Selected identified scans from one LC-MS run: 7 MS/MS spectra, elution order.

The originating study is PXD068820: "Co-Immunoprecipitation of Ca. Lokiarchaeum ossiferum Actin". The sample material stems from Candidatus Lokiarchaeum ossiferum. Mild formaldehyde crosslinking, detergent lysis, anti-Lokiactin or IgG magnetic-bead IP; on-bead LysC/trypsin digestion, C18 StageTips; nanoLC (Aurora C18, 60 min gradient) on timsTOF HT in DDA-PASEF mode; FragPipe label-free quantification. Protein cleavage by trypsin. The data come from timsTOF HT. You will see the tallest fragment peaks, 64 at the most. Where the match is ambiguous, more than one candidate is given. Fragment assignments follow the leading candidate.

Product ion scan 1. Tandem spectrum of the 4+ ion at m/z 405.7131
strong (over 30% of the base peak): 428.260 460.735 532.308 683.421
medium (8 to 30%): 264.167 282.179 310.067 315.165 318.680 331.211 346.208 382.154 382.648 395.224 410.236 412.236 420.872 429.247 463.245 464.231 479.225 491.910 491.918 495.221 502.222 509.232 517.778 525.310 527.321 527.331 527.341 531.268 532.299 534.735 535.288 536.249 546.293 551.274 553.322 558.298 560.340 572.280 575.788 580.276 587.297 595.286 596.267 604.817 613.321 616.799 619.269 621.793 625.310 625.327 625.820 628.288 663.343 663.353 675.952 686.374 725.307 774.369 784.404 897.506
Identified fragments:
- y_6-H2O^2, 318.68
- y_4, 412.24
- y_8^2, 460.74
- b_13^3, 491.92
- y_5, 525.31
- b_5, 587.30
- b_10^2, 604.82
- y_11-NH3^2, 616.80
- y_11^2, 625.31
Candidate: KEITDLHEEIHAGK (probable)
Formula: C70H114N20O24
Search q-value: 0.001
Order not fixed by the main ion series: K1-I3, T4-D5, H7-E9, H11-G13
Probably mixed in: GAGVVPVGR [z=2] - y_3 331.21, y_4 428.26, y_5 527.33, y_7 683.42

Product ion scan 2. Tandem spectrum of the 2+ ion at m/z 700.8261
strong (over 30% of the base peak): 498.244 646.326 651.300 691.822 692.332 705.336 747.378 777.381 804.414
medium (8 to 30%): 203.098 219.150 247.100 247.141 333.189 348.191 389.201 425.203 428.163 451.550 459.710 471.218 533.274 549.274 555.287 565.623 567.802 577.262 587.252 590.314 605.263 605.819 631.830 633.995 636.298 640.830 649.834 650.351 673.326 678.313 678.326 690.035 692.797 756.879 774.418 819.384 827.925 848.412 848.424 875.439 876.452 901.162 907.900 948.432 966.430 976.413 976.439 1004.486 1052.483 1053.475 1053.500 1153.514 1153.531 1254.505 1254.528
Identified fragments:
- y_3, 425.20
- b_5-H2O, 587.25
- b_5, 605.26
- y_10^2, 636.30
- b_8, 976.44
- b_10, 1254.53
Candidate: ERFGDLEEYDK (probable)
Formula: C61H89N15O23
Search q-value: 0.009
Order not fixed by the main ion series: R2-D5, L6-E8, Y9-D10

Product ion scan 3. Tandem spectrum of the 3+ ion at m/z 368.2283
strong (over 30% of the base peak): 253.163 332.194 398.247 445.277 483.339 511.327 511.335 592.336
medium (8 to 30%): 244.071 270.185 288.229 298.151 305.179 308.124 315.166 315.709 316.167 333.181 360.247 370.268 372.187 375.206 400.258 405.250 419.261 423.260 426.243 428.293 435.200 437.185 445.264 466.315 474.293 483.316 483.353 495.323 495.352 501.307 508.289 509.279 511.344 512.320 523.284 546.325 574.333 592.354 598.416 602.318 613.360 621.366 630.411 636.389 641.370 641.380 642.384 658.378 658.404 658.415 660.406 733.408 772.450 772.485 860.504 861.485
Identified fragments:
- b_2-NH3, 253.16
- y_3-NH3, 315.17
- y_3, 332.19
- b_3, 398.25
- y_4, 445.28
- a_4, 483.34
- b_4, 511.34
- a_5, 630.41
- b_5-NH3, 641.38
- b_5, 658.40
Candidate: LRQLFINAK (confident)
Formula: C51H87N15O12
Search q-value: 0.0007
Order not fixed by the main ion series: L1-Q3, N7-K9

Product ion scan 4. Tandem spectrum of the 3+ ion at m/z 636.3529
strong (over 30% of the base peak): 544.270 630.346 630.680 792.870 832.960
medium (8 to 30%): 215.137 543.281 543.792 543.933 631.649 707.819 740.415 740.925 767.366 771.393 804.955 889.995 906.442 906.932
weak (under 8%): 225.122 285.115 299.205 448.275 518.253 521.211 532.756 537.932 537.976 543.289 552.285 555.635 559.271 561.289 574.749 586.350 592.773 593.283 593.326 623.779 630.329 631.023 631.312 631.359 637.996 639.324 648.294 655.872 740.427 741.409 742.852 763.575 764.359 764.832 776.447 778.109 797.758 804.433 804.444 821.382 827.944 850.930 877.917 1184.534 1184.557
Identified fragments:
- a_2, 215.14
- b_2-H2O, 225.12
- y_8^2, 448.28
- parent-H2O^3, 630.35
- parent-NH3^3, 630.68
- b_12^2, 639.32
- y_13^2, 740.42
- y_15^2, 804.44
- y_16^2, 832.96
Candidate: EIGGAGIEREHQIVSIAK (probable)
Formula: C82H139N25O27
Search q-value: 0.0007
Order not fixed by the main ion series: E1-I2, G4-A5, G6-E10, H11-Q12, I13-K18

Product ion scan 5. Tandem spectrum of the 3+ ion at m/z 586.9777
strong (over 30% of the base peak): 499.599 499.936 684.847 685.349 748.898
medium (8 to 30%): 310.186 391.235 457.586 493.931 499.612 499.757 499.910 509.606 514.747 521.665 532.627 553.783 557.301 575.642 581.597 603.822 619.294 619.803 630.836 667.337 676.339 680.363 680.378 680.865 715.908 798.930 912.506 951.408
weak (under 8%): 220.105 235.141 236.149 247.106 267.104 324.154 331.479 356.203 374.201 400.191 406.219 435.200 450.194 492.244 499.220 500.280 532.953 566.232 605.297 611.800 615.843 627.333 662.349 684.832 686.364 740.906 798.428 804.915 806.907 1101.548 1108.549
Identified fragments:
- a_2, 235.14
- y_3, 391.24
- b_3, 400.19
- y_12^3, 499.60
- y_8-H2O^2, 500.28
- y_9-H2O^2, 557.30
- y_10^2, 615.84
- b_10^2, 627.33
- b_11-NH3^2, 676.34
- y_11^2, 680.36
- y_11^2+i, 680.87
- b_11^2, 684.85
- b_11^2+i, 685.35
- y_12^2, 748.90
- y_13^2, 798.43
- b_13^2, 806.91
Candidate: YVHEVNREIIDMLK (confident)
Formula: C78H127N21O23S
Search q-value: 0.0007
Order not fixed by the main ion series: V5-I10, M12-L13

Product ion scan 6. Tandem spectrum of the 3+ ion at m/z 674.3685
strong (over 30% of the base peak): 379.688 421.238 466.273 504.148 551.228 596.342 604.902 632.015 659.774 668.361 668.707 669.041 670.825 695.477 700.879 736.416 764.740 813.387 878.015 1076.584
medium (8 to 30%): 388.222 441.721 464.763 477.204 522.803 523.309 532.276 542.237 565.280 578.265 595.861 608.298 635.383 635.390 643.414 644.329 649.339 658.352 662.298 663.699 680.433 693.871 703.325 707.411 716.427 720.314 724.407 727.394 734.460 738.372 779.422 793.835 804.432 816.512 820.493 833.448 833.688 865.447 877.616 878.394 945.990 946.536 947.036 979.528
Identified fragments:
- b_8-H2O^2, 464.76
- b_4-H2O, 477.20
- b_5, 608.30
- y_5, 635.39
- b_11^2, 644.33
- parent-H2O^3, 668.36
- parent-NH3^3, 668.71
- parent-NH3^3+i, 669.04
- b_12^2, 693.87
- y_12^2, 707.41
- y_6, 734.46
- y_14^2, 820.49
- b_7, 833.45
- y_15^2, 878.02
- b_8, 946.54
Candidate: EHDLLPKLPEDVLFLSR (probable)
Formula: C93H149N23O27
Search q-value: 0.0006
Order not fixed by the main ion series: E1-H2, P6-K7, P9-D11, L13-R17

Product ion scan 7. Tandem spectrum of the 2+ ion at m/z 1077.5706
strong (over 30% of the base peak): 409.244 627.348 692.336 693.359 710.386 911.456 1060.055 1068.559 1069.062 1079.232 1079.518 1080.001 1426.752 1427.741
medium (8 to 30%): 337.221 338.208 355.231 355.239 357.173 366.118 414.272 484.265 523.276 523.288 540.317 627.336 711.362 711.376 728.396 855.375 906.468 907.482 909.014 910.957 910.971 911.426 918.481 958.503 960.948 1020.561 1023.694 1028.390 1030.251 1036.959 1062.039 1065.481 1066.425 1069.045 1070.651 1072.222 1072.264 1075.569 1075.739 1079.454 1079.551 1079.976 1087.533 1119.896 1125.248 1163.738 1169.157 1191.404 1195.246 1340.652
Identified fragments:
- b_3-H2O, 337.22
- b_3-NH3, 338.21
- b_3, 355.23
- b_4-NH3, 409.24
- b_5-NH3, 523.29
- b_5, 540.32
- b_6, 627.35
- y_6, 692.34
- b_7-H2O, 710.39
- b_7-NH3, 711.36
- b_7, 728.40
- y_8, 906.47
- parent-H2O^2, 1068.56
- parent-NH3^2, 1069.06
- y_12, 1426.75
Candidate: QILANSTPYFLTLSDTLEK (probable)
Formula: C98H156N22O32
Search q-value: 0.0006
Order not fixed by the main ion series: Q1-L3, A4-N5, P8-L11, T12-L13, S14-K19